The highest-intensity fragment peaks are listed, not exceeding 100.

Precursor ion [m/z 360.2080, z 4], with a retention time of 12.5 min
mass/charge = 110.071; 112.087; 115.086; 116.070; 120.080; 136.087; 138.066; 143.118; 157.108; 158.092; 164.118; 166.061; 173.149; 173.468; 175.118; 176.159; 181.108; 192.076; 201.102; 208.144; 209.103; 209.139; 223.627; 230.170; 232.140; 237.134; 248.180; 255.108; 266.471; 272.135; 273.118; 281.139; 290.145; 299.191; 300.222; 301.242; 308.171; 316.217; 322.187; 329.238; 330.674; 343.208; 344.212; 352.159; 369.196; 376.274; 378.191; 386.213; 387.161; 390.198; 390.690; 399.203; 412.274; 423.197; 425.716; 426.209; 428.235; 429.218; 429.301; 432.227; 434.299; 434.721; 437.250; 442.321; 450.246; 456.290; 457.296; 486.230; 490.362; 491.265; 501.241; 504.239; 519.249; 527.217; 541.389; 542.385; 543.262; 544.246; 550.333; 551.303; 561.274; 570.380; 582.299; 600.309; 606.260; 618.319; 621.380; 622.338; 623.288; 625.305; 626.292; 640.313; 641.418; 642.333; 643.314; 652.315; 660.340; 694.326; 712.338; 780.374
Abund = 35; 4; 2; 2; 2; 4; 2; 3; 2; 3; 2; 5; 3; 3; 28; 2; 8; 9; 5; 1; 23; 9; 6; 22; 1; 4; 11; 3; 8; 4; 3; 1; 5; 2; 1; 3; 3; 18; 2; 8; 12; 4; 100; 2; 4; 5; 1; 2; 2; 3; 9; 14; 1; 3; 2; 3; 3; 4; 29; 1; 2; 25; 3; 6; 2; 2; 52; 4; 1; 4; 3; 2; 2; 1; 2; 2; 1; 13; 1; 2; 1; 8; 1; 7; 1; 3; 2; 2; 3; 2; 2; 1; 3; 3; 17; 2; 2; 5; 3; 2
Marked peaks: 175.118: y1, 290.145: y2, 223.627: y3++, 561.274: y4, 281.139: y4++, 660.340: y5, 330.674: y5++, 399.203: y6++, 266.471: y6+++, 434.721: y7++, 491.265: y8++, 344.212: b1, 457.296: b2, 570.380: b3, 641.418: b4, 157.108: y1-H2O, 158.092: y1-NH3, 272.135: y2-H2O, 273.118: y2-NH3, 428.235: y3-H2O, 429.218: y3-NH3, 543.262: y4-H2O, 544.246: y4-NH3, 642.333: y5-H2O, 643.314: y5-NH3, 780.374: y6-NH3, 390.198: y6-H2O++, 390.690: y6-NH3++, 425.716: y7-H2O++, 426.209: y7-NH3++, 316.217: a1, 429.301: a2, 542.385: a3, 181.108: int. AH-CO, 209.103: int. AH, 209.139: int. HV-CO, 237.134: int. HV, 308.171: int. AHV, 322.187: int. LAH, 352.159: int. HVD, 387.161: int. DRD, 423.197: int. AHVD, 486.230: int. VDRD, 110.071: imm(H), 112.087: imm(R-NH3), 230.170: whole tag
Top hit: [+229.1629]-NLLAHVDRDR (prob. 0.99)
Modified residues: a TMT 6/10/11-plex tag on the N-terminus
Molecular formula: C58[13C]4H105N20[15N]O18
Theoretical neutral mass: 1436.8051 Da
Precursor mass error: -1.5 ppm
Protein: Uncharacterized protein (CTHT_0041100, G0SA59)
Taxon: Chaetomium thermophilum

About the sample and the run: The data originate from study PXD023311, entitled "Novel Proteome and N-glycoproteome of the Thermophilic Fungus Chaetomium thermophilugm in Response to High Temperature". Species: Thermochaetoides thermophila. The sample: strain: CGMCC 3.17990; material: mycelium; medium: CCM medium; time: 3 days growth; temperature: 30, 50 and 55 °C mixed in one TMT set; fraction: 11. Enzymatic digestion was performed using trypsin. These are HCD spectra acquired on Q Exactive Plus.